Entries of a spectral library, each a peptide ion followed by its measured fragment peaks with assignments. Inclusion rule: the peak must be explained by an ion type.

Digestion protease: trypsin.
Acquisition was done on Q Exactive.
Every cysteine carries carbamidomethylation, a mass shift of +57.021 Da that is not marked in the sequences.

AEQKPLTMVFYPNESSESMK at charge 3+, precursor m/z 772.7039
1) 101.070;7% <Imm-Q>
2) 120.081;62% <Imm-F>
3) 129.103;16% <y1-H2O>
4) 130.087;6% <y1-NH3>
5) 136.076;60% <Imm-Y>
6) 147.113;9% <y1>
7) 173.093;7% <a2>
8) 183.150;5% <internal-PL-CO>
9) 184.109;3% <internal-PN-CO>
10) 199.072;2% <internal-ES-H2O>
11) 201.087;8% <b2>
12) 203.122;7% <internal-MV-CO>
13) 211.145;4% <internal-PL>
14) 212.104;15% <internal-PN>
15) 217.081;2% <internal-ES>
16) 219.150;2% <internal-VF-CO>
17) 231.117;1% <internal-MV>
18) 233.097;3% <internal-TM>
19) 240.098;1% <internal-EQ-H2O>
20) 244.093;4% <internal-NE>
21) 247.144;2% <internal-VF>
22) 257.162;3% <internal-QK>
23) 258.109;2% <internal-EQ>
24) 278.154;5% <y2>
25) 286.104;4% <internal-ESS-H2O>
26) 294.182;5% <internal-PLT-H2O>
27) 304.114;3% <internal-ESS>
28) 311.138;1% <b3-H2O>
29) 312.193;7% <internal-PLT>
30) 329.147;7% <b3>
31) 331.123;2% <internal-NES>
32) 332.165;2% <internal-TMV>
33) 341.146;13% <internal-PNE>
34) 365.185;11% <y3>
35) 391.147;2% <internal-SSES>
36) 428.180;6% <internal-PNES>
37) 443.234;8% <internal-PLTM>
38) 457.241;2% <b4>
39) 476.218;3% <y4-H2O>
40) 494.232;5% <y4>
41) 496.205;4% <y9-NH3²⁺>
42) 542.301;9% <internal-PLTMV>
43) 581.262;11% <y5>
44) 644.252;3% <internal-PNESSE>
45) 667.375;2% <b6>
46) 668.295;15% <y6>
47) 689.368;2% <internal-PLTMVF>
48) 750.418;9% <b7-H2O>
49) 768.430;12% <b7>
50) 779.328;3% <y7-H2O>
51) 797.336;12% <y7>
52) 881.461;5% <b8-H2O>
53) 882.451;3% <b8-NH3>
54) 894.350;4% <y8-NH3>
55) 899.468;31% <b8>
56) 911.379;20% <y8>
57) 980.516;4% <b9-H2O>
58) 990.422;3% <y9-H2O>
59) 991.415;4% <y9-NH3>
60) 998.537;16% <b9>
61) 1008.432;100% <y9>
62) 1145.592;5% <b10>
63) 1171.500;11% <y10>
64) 1318.555;4% <y11>
Confidence in the match: very strong

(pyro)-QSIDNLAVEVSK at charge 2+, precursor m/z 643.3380
1) 101.071;7% <Imm-Q>
2) 102.056;24% <Imm-E>
3) 129.103;70% <y1-H2O>
4) 130.086;31% <y1-NH3>
5) 147.113;41% <y1>
6) 199.072;8% <b2>
7) 234.145;100% <y2>
8) 284.161;11% <a3>
9) 294.146;26% <b3-H2O>
10) 299.173;8% <internal-NLA>
11) 300.155;36% <internal-AVE>
12) 312.155;17% <b3>
13) 328.186;5% <internal-VEV>
14) 333.214;43% <y3>
15) 343.163;37% <internal-IDN>
16) 414.200;8% <internal-DNLA>
17) 427.183;24% <b4>
18) 444.247;23% <y4-H2O>
19) 462.257;59% <y4>
20) 524.205;8% <b5-NH3>
21) 541.227;20% <b5>
22) 561.327;36% <y5>
23) 632.365;85% <y6>
24) 654.309;63% <b6>
25) 745.446;8% <y7>
26) 974.519;8% <y9>
Confidence in the match: very strong

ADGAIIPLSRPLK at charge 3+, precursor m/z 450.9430
1) 112.087;6% <Imm-R-NH3>
2) 129.103;49% <y1-H2O>
3) 147.113;50% <y1>
4) 159.077;25% <a2>
5) 187.072;22% <b2>
6) 242.186;3% <y2-H2O>
7) 244.093;32% <b3>
8) 260.198;32% <y2>
9) 410.201;12% <b5-H2O>
10) 428.213;12% <b5>
11) 523.290;5% <b6-H2O>
12) 541.299;4% <b6>
13) 600.386;21% <y5>
14) 713.466;21% <y6>
15) 793.495;10% <y7-NH3>
16) 810.523;100% <y7>
Confidence in the match: very strong